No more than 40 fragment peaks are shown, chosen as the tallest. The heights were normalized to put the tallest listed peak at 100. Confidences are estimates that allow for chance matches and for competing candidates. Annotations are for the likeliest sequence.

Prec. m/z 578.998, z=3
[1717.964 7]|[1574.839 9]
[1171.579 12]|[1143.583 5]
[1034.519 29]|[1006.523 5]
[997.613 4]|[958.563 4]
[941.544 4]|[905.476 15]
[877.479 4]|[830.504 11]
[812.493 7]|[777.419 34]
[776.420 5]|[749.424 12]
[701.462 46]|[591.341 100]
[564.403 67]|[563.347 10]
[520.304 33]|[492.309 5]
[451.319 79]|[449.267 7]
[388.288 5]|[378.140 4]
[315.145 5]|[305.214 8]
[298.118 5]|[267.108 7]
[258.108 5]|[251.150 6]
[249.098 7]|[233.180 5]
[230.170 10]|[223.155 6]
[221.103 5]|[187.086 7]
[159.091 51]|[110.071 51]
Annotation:
110.071	immonium H
159.091	immonium W
223.155	internal HL-CO
249.098	internal EH-H2O
251.150	internal HL
258.108	internal QE
267.108	internal EH
305.214	tag ion
315.145	internal WQ
449.267	b2
451.319	y1
492.309	a3
520.304	b3
563.347	a4
564.403	y2
591.341	b4
701.462	y3
749.424	a5
777.419	b5
812.493	y4-H2O
830.504	y4
877.479	a6
905.476	b6
941.544	y5-NH3
958.563	y5
1006.523	a7
1034.519	b7
1143.583	a8
1171.579	b8
Best hit: (tmtpro)-GSAAWQEHLK(tmtpro) 0.99
Formula: C66[13C]14H125N17[15N]4O21
Cleavages seen: 8 of 9
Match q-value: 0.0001
Organism: Mus musculus
Observed mass: 1733.972 Da

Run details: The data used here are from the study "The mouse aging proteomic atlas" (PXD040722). The sample under study is from Mus musculus. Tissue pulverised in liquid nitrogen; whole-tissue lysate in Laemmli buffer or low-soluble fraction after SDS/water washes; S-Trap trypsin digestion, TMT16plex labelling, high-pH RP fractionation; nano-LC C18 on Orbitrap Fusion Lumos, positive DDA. The enzyme used for digestion was trypsin. For these measurements the instrument was Orbitrap Fusion Lumos.